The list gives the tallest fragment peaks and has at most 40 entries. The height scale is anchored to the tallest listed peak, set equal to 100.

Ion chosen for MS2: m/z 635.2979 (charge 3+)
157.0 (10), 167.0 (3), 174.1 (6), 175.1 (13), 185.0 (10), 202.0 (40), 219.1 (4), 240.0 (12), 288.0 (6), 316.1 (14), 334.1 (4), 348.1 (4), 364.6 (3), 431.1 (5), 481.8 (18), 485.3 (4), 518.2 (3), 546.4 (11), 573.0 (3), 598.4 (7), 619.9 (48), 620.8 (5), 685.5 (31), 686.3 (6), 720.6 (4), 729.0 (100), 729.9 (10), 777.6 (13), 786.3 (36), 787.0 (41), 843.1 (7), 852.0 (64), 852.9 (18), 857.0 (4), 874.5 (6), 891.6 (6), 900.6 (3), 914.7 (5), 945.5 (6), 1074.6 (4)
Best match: SNMDSMFEAYIGNLRR (confident)
Mods: none | Monoisotopic mass: 1902.8717 Da | Precursor error: +0.1 ppm | Backbone bonds with an ion: 9 of 15 | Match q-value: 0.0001 | Protein: Keratin, type II cytoskeletal 8 (krt8.L, A0A974DRN8) | Location: 142-157 | Organism: Xenopus laevis | Stretches of unproven order: S1-N2, Y10-R15
Explained peaks: {"157.0": "y1-H2O", "174.1": "a2", "175.1": "y1", "185.0": "b2-NH3", "202.0": "b2", "316.1": "b3-NH3", "431.1": "b4-NH3", "481.8": "y8^2+", "518.2": "b5-NH3", "546.4": "y9^2+", "598.4": "y5-NH3", "619.9": "y10^2+", "685.5": "y11^2+", "729.0": "y12^2+", "777.6": "y13-H2O^2+", "786.3": "y13^2+", "843.1": "y14-H2O^2+", "852.0": "y14^2+", "874.5": "y7-NH3", "891.6": "y7", "945.5": "y8-NH3", "1074.6": "y9-NH3"}

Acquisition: Sample source (organism): Xenopus laevis. Sample details: material: egg extract; extract: biotinylated H3.3 N-terminal tail peptide pull-down, streptavidin beads. Peptides were produced with trypsin as the protease. Spectra from Orbitrap Fusion, fragmentation method HCD. Low-resolution MS/MS; allow 0.5 m/z on fragment masses.